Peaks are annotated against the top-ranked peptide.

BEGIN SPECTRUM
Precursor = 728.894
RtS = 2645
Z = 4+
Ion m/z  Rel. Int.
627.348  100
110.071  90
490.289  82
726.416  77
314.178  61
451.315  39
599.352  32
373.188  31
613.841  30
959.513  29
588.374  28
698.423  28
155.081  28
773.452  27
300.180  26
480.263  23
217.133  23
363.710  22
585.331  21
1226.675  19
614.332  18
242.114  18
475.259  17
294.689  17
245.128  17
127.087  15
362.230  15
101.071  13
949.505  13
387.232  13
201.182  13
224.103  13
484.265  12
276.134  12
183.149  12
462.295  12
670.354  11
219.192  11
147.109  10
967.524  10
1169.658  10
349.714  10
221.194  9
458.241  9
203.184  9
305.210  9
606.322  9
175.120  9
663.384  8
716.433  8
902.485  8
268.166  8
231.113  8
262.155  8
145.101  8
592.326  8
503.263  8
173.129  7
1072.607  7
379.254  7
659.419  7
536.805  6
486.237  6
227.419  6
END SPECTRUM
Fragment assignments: 101.071 immonium Q, 110.071 immonium H, 127.087 int(PG-CO), 155.081 int(PG), 217.133 int(PF-CO), 224.103 int(PGS-H2O), 242.114 int(PGS), 245.128 int(PF), 268.166 int(GPL), 276.134 int(FQ), 294.689 y2++, 305.210 tag ion, 314.178 b3++, 362.230 b1, 363.710 b4++, 373.188 int(PFQ), 387.232 y5++, 451.315 y1, 462.295 a2, 475.259 b7-H2O++, 480.263 y7++, 484.265 b7++, 490.289 b2, 536.805 y8++, 585.331 y9++, 588.374 y2, 599.352 a3, 606.322 b9++, 613.841 y10++, 627.348 b3, 659.419 y3, 663.384 y11++, 670.354 b10++, 698.423 y4-H2O, 716.433 y4, 726.416 b4, 773.452 y5, 902.485 y6, 949.505 b7-H2O, 959.513 y7, 967.524 b7, 1072.607 y8, 1169.658 y9, 1226.675 y10
ID: [iTRAQ8plex]-GQHVPGSPFQFTVGPLGEGGAHK[iTRAQ8plex]
Estimated confidence: 99%
Not ruled out: none close
PTMs: an iTRAQ 8-plex tag on the N-terminus and an iTRAQ 8-plex tag on K23 | Calculated mass: 2911.5554 Da | Matched intensity: 84% | Bonds covered: 18 of 22 | Precursor neutral mass: 2911.547 Da

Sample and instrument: Sample source (organism): Capra hircus. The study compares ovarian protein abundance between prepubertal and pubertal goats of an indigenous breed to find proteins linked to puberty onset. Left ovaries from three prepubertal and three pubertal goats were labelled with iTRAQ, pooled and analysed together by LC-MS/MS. Experimental condition: strain: Anhui white goat; material: ovary; itraq mix: prepubertal and pubertal ovaries. The peptides come from proteins digested with trypsin. Spectra were acquired on Q Exactive HF.